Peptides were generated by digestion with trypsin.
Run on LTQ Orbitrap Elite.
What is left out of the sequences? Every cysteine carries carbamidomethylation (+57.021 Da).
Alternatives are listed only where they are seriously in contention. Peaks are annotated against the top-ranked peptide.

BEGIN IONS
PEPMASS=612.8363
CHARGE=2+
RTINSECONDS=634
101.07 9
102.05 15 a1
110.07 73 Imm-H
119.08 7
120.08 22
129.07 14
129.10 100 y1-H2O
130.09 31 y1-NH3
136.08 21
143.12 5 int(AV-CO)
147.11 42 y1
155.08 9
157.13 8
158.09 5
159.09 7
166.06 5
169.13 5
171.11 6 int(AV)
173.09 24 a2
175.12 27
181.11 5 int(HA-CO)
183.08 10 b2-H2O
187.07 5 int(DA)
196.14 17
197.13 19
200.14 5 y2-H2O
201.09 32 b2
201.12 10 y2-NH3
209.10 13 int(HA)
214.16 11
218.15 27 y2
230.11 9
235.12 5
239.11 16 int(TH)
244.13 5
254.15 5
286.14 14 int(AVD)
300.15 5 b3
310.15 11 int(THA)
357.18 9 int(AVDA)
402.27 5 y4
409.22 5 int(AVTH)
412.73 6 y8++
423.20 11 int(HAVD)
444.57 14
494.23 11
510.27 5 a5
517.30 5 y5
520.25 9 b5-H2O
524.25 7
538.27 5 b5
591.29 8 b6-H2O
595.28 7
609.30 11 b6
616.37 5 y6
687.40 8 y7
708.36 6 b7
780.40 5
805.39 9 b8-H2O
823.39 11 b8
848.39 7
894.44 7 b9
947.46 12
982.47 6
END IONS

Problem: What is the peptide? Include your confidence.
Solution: EAVTHAVDALAK
Confidence in the match: very high

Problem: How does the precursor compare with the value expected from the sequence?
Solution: m/z (calc) = 612.8328; error = +5.7 ppm.

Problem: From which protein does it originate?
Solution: Fatty-acid amide hydrolase 1 (CLF_110064, G7YK67, Clonorchis sinensis), residues 634 to 645.

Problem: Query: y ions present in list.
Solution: y1, y2, y4, y5, y6, y7 and y8.

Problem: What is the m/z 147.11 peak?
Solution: At m/z 147.11: y1, corresponding to the last residue (K), charge 1+.